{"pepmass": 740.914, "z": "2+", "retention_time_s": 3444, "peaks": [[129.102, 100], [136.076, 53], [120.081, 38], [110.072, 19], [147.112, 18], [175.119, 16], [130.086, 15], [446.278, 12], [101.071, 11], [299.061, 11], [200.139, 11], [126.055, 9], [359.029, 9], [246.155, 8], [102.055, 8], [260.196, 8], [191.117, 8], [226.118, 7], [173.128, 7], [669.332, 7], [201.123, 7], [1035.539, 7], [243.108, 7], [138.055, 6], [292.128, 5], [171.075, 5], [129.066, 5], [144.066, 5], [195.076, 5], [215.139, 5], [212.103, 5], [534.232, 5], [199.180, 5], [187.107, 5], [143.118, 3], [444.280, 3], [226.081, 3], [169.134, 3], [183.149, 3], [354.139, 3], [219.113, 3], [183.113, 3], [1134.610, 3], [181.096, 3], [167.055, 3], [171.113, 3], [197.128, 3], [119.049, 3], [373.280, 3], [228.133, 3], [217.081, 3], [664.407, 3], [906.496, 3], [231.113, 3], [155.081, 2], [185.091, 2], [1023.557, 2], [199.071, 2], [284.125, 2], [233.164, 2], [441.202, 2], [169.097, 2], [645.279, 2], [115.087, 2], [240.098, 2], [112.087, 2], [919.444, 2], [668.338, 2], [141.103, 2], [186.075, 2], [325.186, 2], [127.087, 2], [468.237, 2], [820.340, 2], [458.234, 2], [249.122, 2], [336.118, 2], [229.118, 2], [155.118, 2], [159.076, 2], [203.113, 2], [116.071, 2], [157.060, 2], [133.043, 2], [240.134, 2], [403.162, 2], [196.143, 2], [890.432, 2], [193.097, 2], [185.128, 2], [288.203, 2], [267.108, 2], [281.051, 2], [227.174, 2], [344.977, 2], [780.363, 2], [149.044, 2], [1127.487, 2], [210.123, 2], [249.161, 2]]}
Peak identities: y1 +K = 147.11 | y2 +L = 260.20 | y3 +L = 373.28 | y5 +YQ = 664.41 | y7 +NQ = 906.50 | y8 +E = 1035.54 | y9 +V = 1134.61 | b2 +FA = 219.11 | b4 +KV = 446.28 | y1-H2O = 129.10 | y1-NH3 = 130.09 | a2 = 191.12 | internal NQYQ = 534.23 | immonium Q = 101.07 | immonium E = 102.06 | immonium F = 120.08 | immonium Y = 136.08
Putative IDs:
1. FAKVENQYQLLK - 0.99
Mods: none
Formula: C69H109N17O19
Calculated mass: 1479.8086 Da
Intensity explained: 49%
From protein: Inhibitor of nuclear factor kappa-B kinase-interacting protein (IKBIP, Q70UQ0)
Position in protein: 69-80
Organism: Homo sapiens
Stretches of unproven order: F1-A2, N6-Q7, Y8-Q9

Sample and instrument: Sample source (organism): Homo sapiens. Digestion of the proteins employed trypsin. The method of fragmentation was HCD.